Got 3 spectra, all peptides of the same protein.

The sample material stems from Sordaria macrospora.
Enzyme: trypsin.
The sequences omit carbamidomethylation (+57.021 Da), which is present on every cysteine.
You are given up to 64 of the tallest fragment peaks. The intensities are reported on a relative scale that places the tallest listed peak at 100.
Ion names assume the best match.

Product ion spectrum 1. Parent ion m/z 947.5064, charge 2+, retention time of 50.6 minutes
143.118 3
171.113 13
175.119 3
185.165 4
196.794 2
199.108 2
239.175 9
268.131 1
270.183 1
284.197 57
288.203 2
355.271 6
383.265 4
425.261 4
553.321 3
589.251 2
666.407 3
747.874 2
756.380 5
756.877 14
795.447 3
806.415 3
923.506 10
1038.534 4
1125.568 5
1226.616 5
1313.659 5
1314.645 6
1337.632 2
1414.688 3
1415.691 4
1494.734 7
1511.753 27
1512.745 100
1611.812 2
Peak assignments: y1 +R at 175.12, y2 +L at 288.20, y3 +H at 425.26, y4 +Q at 553.32, y5 +L at 666.41, y6 +E at 795.45, y7 +Q at 923.51, y8 +D at 1038.53, y9 +S at 1125.57, y10 +T at 1226.62, y11 +S at 1313.66, y12 +T at 1414.69, y13 +P at 1511.75, y13^2 at 756.38, b2 +GL at 171.11, b3 +L at 284.20, b4 +V at 383.27, y13-17 at 1494.73, a2 at 143.12, a4 at 355.27, internal PT at 199.11, internal PTSTSD at 589.25, y12 iso1 at 1415.69
Match: GLLVPTSTSDQELQHLR - 99%

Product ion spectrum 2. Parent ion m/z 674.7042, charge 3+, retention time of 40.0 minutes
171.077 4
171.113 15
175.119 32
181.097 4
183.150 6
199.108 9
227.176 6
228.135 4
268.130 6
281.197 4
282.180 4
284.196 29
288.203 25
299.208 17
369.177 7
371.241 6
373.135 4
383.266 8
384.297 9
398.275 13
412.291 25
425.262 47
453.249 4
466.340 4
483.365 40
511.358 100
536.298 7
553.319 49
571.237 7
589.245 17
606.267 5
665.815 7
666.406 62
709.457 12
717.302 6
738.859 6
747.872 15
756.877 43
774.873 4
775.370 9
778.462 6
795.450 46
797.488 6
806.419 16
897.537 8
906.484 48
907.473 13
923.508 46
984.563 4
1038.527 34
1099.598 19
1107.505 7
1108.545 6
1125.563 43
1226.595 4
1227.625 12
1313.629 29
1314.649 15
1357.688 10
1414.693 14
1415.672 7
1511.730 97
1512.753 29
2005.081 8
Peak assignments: y1 +R at 175.12, y2 +L at 288.20, y3 +H at 425.26, y4 +Q at 553.32, y5 +L at 666.41, y6 +E at 795.45, y7 +Q at 923.51, y8 +D at 1038.53, y9 +S at 1125.56, y10 +T at 1226.60, y11 +S at 1313.63, y12 +T at 1414.69, y13 +P at 1511.73, b3 +KGL at 299.21, b4 +L at 412.29, b5 +V at 511.36, b7 +PT at 709.46, b9 +ST at 897.54, b10 +S at 984.56, b11 +D at 1099.60, y4-17 at 536.30, y7-17 at 906.48, y7-18^2 at 453.25, y9-17 at 1108.55, y13-17^2 at 747.87, b3-18 at 281.20, b3-17 at 282.18, a4 at 384.30, a5 at 483.37, internal GL at 171.11, internal PT-18 at 181.10, internal PT at 199.11, internal LL at 227.18, internal GLL at 284.20, internal DQE at 373.14, internal GLLV at 383.27, internal PTSTSD at 589.25
Match: KGLLVPTSTSDQELQHLR - 99%

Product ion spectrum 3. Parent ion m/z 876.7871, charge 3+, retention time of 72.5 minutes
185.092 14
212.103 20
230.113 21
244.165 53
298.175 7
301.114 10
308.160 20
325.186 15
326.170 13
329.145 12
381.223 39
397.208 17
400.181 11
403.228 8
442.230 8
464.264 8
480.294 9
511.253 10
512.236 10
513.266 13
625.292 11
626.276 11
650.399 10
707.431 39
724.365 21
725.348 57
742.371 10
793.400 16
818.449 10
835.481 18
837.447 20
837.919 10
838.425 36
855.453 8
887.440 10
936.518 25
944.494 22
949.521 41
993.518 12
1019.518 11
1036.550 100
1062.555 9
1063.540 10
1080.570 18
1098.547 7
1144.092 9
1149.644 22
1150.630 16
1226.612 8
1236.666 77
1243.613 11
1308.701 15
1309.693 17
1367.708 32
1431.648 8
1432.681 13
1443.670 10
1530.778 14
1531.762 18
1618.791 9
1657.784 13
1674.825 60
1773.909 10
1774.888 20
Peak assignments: y2 +PK at 244.17, y3 +H at 381.22, y4 +V at 480.29, y6 +GL at 650.40, y7 +G at 707.43, y8 +Q at 835.48, y9 +N at 949.52, y10 +S at 1036.55, y11 +L at 1149.64, y12 +S at 1236.67, y13 +M at 1367.71, y14 +Y at 1530.78, y16 +GS at 1674.83, y16^2 at 837.92, y17 +V at 1773.91, y17^2 at 887.44, y19^2 +VL at 993.52, b2 +QT at 230.11, b7 at 742.37, b8 +L at 855.45, y8-17 at 818.45, y10-17 at 1019.52, y16-17 at 1657.78, b2-18 at 212.10, b3-18 at 325.19, b3-17 at 326.17, b4-17 at 397.21, b5-18 at 511.25, b5-17 at 512.24, b6-18 at 625.29, b6-17 at 626.28, b7-18 at 724.37, b7-17 at 725.35, b8-18 at 837.45, b8-17 at 838.43, b9-18 at 936.52, b11-18 at 1080.57, b12-18 at 1243.61, internal ADN at 301.11, internal DNV at 329.15, internal ADNV at 400.18, internal DNVL at 442.23
Match: QTIADNVLVGSYMSLSNQGGLVHPK - 99%

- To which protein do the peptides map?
  Eukaryotic translation initiation factor 6 (spd3, A0A8S8ZJT0).

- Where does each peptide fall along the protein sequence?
  KGLLVPTSTSDQELQHLR (68-85), GLLVPTSTSDQELQHLR (69-85), QTIADNVLVGSYMSLSNQGGLVHPK (140-164).

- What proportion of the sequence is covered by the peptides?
  17% of the sequence (43 out of 246 residues).